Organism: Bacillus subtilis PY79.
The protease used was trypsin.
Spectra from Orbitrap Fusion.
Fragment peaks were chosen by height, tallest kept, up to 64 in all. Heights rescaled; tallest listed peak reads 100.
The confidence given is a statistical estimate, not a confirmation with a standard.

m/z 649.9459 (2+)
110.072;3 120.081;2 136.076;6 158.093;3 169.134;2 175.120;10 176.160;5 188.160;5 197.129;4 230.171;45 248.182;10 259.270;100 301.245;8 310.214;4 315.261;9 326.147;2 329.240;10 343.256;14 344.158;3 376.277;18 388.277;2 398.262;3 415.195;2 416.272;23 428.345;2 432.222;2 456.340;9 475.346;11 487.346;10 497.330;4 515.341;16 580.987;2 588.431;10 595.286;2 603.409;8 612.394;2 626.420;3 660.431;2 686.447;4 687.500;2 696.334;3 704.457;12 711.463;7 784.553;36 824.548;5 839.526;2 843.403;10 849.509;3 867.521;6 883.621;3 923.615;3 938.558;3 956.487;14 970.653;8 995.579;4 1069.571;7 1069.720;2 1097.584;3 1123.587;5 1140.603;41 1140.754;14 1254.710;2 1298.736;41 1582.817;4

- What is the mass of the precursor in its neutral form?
  It is 1297.877 Da, since (m/z − 1.00728) × 2 gives that value.

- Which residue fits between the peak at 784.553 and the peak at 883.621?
  A gap of 99.068 fits valine (V), residue mass 99.068.

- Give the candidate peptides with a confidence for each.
  [TMT6plex]-VSVPVIVK[TMT6plex] 99%

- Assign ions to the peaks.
  376.277 [y1], 475.346 [y2], 588.431 [y3], 687.500 [y4], 784.553 [y5], 883.621 [y6], 970.653 [y7], 329.240 [b1], 416.272 [b2], 515.341 [b3], 612.394 [b4], 711.463 [b5], 824.548 [b6], 923.615 [b7], 398.262 [b2-H2O], 497.330 [b3-H2O], 301.245 [a1], 388.277 [a2], 487.346 [a3], 310.214 [PVI internal], 230.171 [cleaved tag]

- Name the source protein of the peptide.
  Isopentenyl-diphosphate delta-isomerase (fni, P50740), residues 177 to 184.

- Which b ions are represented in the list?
  b1, b2, b3, b4, b5, b6 and b7.

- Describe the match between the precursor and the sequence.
  Calculated m/z 649.9442 implies an error of +2.6 ppm.